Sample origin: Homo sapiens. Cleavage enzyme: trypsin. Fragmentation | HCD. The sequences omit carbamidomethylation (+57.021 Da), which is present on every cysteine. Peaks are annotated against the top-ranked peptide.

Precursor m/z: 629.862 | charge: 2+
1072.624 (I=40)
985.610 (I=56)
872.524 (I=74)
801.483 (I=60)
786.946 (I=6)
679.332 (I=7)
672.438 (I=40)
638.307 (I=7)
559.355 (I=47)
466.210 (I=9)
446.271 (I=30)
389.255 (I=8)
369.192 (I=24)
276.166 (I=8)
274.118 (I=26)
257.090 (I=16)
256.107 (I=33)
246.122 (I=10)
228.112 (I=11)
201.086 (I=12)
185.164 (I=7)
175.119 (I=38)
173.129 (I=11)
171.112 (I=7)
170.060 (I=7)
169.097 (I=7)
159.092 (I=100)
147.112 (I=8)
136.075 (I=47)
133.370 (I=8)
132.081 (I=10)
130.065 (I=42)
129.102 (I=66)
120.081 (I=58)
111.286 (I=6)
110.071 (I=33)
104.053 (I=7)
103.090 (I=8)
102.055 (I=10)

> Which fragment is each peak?
175.119 -> y1; 276.166 -> y2; 389.255 -> y3; 446.271 -> y4; 559.355 -> y5; 672.438 -> y6; 801.483 -> y7; 872.524 -> y8; 985.610 -> y9; 1072.624 -> y10; 274.118 -> b2; 256.107 -> b2-H2O; 369.192 -> b3-H2O; 246.122 -> a2; 171.112 -> IG internal; 201.086 -> AE internal; 102.055 -> imm(E); 159.092 -> imm(W)

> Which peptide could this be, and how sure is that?
1. WSLAEIIGITR (prob. 99%)

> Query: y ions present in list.
y1, y2, y3, y4, y5, y6, y7, y8, y9 and y10.

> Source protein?
Leucine-rich repeat-containing protein 37A (LRRC37A, A6NMS7), residues 158 to 168 (not unique: other genes encoding it, 1).